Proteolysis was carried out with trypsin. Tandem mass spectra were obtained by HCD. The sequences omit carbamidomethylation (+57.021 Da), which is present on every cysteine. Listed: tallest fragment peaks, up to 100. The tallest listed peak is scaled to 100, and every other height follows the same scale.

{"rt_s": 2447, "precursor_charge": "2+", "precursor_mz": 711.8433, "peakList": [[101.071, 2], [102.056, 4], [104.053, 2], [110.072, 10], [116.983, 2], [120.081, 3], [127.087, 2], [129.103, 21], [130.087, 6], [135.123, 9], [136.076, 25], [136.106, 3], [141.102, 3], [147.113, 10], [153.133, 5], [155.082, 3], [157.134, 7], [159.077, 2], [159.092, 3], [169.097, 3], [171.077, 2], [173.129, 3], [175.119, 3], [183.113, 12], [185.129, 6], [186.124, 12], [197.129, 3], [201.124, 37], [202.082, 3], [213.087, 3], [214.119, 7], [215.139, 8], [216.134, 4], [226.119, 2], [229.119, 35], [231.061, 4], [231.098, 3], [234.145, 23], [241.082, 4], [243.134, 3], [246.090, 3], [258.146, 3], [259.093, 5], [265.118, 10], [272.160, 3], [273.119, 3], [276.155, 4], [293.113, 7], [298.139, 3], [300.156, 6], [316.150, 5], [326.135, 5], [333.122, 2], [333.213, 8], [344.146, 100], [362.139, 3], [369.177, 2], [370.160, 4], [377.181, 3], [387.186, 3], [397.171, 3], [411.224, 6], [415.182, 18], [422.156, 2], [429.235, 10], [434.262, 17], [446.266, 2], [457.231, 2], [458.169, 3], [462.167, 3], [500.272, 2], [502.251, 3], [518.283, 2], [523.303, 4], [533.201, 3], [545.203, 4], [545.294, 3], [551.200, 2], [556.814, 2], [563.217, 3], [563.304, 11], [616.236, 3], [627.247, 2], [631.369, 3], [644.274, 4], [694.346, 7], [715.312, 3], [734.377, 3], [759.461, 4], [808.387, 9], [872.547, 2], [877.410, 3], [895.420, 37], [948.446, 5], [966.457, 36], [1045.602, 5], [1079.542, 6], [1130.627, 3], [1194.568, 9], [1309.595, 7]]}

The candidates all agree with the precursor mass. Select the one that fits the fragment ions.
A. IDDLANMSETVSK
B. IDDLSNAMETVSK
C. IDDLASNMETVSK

C, namely IDDLASNMETVSK. Count the b and y ions that match: 13 for A, 13 for B and 15 for C.

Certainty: secure, 99%
Peak annotations:
mz,ion
102.06,imm. E
104.05,imm. M
129.10,y1-H2O+
130.09,y1-NH3+
147.11,y1+
157.13,int. LA-CO
159.08,int. AS
185.13,int. LA
201.12,a2+
202.08,int. SN
213.09,int. ET-H2O
216.13,y2-H2O+
229.12,b2+
231.06,int. DD
231.10,int. ET
234.15,y2+
246.09,int. NM
272.16,int. LAS
273.12,int. ASN
300.16,int. DLA
316.15,a3+
326.14,b3-H2O+
333.12,int. SNM
333.21,y3+
344.15,b3+
362.14,int. MET
387.19,int. DLAS
415.18,int. DDLA
429.24,a4+
434.26,y4+
457.23,b4+
462.17,int. SNME
545.29,y5-H2O+
563.30,y5+
694.35,y6+
808.39,y7+
877.41,y8-H2O+
895.42,y8+
948.45,y9-H2O+
966.46,y9+
1079.54,y10+
1194.57,y11+
1309.60,y12+